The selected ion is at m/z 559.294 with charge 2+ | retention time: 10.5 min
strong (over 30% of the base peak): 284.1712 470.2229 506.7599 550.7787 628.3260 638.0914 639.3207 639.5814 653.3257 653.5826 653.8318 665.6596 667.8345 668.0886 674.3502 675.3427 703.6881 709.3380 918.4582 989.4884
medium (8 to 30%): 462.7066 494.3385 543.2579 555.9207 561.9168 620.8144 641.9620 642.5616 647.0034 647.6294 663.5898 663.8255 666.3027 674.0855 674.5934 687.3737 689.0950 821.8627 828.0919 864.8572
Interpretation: KAATDVENAAK
Confidence: 60%
Neutral mass: 1116.573 Da
Fragment annotation: b5-NH3 at 470.2229 | parent-NH3(2+) at 550.7787 | y9 at 918.4582 | y10 at 989.4884

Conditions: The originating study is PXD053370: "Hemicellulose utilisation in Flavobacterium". The sample comes from Flavobacterium sp. F52. The sample was digested using trypsin. The data come from Orbitrap Fusion.